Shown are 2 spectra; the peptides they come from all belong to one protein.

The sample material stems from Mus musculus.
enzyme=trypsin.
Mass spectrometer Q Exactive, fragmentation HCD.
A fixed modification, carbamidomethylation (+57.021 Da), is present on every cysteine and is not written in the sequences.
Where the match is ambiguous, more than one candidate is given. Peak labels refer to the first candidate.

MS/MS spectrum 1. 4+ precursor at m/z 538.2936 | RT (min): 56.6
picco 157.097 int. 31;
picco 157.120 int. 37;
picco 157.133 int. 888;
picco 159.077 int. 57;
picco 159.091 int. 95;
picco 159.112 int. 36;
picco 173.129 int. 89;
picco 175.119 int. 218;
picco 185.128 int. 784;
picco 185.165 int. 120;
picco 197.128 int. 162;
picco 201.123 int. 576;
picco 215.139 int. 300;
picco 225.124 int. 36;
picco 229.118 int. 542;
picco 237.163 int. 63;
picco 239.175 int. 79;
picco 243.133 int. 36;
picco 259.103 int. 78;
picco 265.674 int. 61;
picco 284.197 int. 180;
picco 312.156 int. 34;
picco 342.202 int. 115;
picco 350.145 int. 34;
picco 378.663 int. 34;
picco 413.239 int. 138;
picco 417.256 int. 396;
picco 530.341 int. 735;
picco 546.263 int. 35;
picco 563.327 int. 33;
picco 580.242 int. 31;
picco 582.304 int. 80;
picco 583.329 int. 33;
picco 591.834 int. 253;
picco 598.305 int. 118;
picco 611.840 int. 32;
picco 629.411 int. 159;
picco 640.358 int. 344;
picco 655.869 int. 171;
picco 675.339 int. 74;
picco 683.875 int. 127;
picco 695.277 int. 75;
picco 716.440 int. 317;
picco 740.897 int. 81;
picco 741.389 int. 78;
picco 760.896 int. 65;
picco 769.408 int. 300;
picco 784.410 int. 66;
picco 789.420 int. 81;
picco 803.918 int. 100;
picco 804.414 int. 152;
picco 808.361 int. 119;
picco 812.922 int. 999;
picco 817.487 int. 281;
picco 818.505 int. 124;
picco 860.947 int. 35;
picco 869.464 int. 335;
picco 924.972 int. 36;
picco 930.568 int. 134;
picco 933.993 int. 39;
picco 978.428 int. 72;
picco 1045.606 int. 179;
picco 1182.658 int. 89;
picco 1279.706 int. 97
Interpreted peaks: 175.12 [y1 +R], 417.26 [y2 +K(+114.04)], 530.34 [y3 +L], 265.67 [y3 2+], 629.41 [y4 +V], 716.44 [y5 +S], 817.49 [y6 +T], 930.57 [y7 +I], 1045.61 [y8 +D], 1182.66 [y9 +H], 591.83 [y9 2+], 1279.71 [y10 +P], 640.36 [y10 2+], 683.88 [y11 2+ +S], 740.90 [y12 2+ +N], 769.41 [y13 2+ +G], 812.92 [y14 2+ +S], 869.46 [y15 2+ +L], 933.99 [y16 2+ +E], 185.13 [b2 +AL], 284.20 [b3 +V], 413.24 [b4 +E], 760.90 [y13-NH3 2+], 803.92 [y14-H2O 2+], 804.41 [y14-NH3 2+], 860.95 [y15-NH3 2+], 157.13 [a2], 173.13 [internal-LS-CO], 197.13 [internal-IT-H2O], 201.12 [internal-LS], 215.14 [internal-IT], 225.12 [internal-EL-H2O], 229.12 [internal-VE], 243.13 [internal-EL], 259.10 [internal-SGN], 342.20 [internal-LVE], 350.15 [internal-PHD]
Peptide: ALVELSGNSPHDITSVLK(+114.04)R
Reliability: 99%

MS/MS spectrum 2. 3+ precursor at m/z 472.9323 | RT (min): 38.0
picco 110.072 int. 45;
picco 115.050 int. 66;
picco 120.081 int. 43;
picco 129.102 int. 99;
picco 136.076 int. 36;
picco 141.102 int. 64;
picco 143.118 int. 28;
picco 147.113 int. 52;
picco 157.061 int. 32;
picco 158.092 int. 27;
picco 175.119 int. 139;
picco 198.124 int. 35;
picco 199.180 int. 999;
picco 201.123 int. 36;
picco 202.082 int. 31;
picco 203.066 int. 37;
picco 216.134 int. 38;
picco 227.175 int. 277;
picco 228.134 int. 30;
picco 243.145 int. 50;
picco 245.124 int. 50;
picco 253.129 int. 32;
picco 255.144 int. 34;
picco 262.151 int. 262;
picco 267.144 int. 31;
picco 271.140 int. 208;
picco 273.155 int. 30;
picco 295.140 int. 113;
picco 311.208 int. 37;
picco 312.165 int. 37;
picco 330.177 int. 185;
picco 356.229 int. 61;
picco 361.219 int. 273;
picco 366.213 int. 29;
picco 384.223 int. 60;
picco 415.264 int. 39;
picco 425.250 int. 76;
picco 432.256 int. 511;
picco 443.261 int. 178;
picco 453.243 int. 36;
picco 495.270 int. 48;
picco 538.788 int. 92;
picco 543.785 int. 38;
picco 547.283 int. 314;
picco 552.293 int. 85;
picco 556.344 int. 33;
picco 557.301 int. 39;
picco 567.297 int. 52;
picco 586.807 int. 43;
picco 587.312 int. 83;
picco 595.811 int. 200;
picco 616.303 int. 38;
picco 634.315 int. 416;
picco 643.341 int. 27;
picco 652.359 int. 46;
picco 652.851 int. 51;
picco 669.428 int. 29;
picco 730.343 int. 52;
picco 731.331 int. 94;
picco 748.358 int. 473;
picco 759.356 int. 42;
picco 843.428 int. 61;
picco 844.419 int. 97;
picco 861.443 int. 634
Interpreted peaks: 175.12 [y1 +R], 262.15 [y2 +S], 361.22 [y3 +V], 432.26 [y4 +A], 547.28 [y5 +D], 634.32 [y6 +S], 748.36 [y7 +N], 861.44 [y8 +L], 552.29 [y9 2+ +K(+114.04)], 595.81 [y10 2+ +S], 227.18 [b2 +LL], 556.34 [b4 +SK(+114.04)], 669.43 [b5 +L], 158.09 [y1-NH3], 245.12 [y2-NH3], 616.30 [y6-H2O], 730.34 [y7-H2O], 731.33 [y7-NH3], 843.43 [y8-H2O], 844.42 [y8-NH3], 543.79 [y9-NH3 2+], 586.81 [y10-H2O 2+], 643.34 [y11-H2O 2+], 199.18 [a2], 201.12 [internal-LS], 202.08 [internal-NS], 203.07 [internal-SD], 228.13 [internal-LN], 312.17 [internal-SK(+114.04)-H2O], 330.18 [internal-SK(+114.04)], 356.23 [internal-K(+114.04)L], 425.25 [internal-LSK(+114.04)-H2O], 443.26 [internal-LSK(+114.04)], 557.30 [internal-SK(+114.04)LN]
Peptide: LLSK(+114.04)LNSDAVSR
Reliability: 99%

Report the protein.
GEM-interacting protein (Gmip, Q6PGG2).

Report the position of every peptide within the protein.
ALVELSGNSPHDITSVLKR (606-624), LLSKLNSDAVSR (944-955).

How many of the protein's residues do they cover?
31 of 971 residues covered (3%).